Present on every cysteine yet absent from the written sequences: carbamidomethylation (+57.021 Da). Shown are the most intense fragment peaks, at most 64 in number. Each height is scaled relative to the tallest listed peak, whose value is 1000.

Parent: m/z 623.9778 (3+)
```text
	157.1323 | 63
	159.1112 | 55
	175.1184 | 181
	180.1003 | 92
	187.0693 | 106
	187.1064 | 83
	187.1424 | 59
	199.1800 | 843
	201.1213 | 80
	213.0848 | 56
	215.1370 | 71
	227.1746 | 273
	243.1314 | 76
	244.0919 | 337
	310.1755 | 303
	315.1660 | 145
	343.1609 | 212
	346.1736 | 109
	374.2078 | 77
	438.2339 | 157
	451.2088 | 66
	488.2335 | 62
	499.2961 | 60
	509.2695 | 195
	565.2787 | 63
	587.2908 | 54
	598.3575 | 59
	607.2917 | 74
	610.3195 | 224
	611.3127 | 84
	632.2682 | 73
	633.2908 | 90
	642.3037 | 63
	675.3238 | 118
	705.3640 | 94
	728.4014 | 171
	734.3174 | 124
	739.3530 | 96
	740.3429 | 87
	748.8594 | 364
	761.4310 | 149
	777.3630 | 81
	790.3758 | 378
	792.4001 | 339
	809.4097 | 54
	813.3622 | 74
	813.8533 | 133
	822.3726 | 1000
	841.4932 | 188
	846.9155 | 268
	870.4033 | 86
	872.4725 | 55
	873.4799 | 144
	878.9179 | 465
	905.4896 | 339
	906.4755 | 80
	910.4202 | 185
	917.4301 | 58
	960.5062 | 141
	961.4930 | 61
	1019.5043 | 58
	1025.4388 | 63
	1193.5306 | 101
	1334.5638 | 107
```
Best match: ILM[+15.9949]FRPADGNETAGAYK 99%
PTMs: oxidation on M3
Theoretical neutral mass: 1868.9091 Da
Intensity explained: 60%
Bonds covered: 12 of 16
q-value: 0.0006
Peptide ends: one end was not made by the enzyme
Peaks accounted for: internal AD 187.07; a2 199.18; b2 227.17; internal NE 244.09; y2 310.18; b3 374.21; y4 438.23; internal M[+15.9949]FR 451.21; y5 509.27; y6 610.32; y13++ 675.32; y7 739.35; y14-NH3++ 740.34; y14++ 748.86; y15-CH4SO++ 790.38; y15-H2O++ 813.36; y15-NH3++ 813.85; y15++ 822.37; y16-CH4SO++ 846.92; y16-NH3++ 870.40; y16++ 878.92; y9 910.42; b8 960.51; y10 1025.44; y12 1193.53

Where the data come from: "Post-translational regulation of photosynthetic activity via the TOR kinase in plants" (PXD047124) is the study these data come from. Sample species: Nicotiana benthamiana. Recorded for this sample: material: leaf; treatment: biotin labelling; time: 2 h; extract: streptavidin enrichment of biotinylated proteins. Digestion protease: trypsin. Acquired on Q Exactive with HCD.